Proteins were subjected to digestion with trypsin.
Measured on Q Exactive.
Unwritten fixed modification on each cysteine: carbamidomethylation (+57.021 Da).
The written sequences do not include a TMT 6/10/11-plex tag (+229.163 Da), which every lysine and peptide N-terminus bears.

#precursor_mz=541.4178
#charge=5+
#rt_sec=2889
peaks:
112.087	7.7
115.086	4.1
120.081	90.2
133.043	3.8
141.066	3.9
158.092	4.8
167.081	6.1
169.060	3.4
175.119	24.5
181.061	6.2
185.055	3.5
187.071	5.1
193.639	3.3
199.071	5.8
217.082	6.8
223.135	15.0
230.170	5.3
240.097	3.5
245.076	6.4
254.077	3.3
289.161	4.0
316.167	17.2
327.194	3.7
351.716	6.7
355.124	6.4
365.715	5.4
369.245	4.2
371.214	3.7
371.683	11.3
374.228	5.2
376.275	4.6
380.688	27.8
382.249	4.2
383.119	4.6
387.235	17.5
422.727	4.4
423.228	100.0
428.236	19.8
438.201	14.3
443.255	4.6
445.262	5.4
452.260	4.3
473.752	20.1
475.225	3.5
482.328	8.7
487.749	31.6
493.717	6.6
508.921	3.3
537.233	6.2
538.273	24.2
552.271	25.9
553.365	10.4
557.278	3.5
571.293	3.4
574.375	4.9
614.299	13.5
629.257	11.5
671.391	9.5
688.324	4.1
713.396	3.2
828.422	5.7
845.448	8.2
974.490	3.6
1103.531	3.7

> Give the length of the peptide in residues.
20 residues long.

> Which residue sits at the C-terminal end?
Arginine, written R.

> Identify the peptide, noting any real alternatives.
RIACDEEFS(+79.97)DS(+79.97)EDEGEGGRR 0.99

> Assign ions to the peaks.
- b5(2+), 423.228
- immonium F, 120.081
- b6(2+), 487.749
- y7(2+), 380.688
- b7(2+), 552.271
- y1, 175.119
- y4-17, 428.236
- y6(2+), 316.167
- y4(2+), 223.135
- y8(2+), 438.201
- y6-17, 614.299
- y7-18(2+), 371.683
- b3-17, 553.365
- b2-17, 482.328
- b5, 845.448
- immonium R-17, 112.087
- DE-28 internal, 217.082
- y9-18(2+), 493.717
- DE internal, 245.076
- y10-98(2+), 537.233
- b5-17, 828.422
- b4(2+), 365.715
- y4, 445.262
- tag ion, 230.170
- EG internal, 187.071
- y1-17, 158.092
- immonium C(cam), 133.043
- b7, 1103.531
- y3-17, 371.214
- b6, 974.490
- y5-17, 557.278
- EG-18 internal, 169.060
- b1(2+), 193.639
- b4-17, 713.396

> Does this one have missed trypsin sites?
The count is 2, after R1 and R19.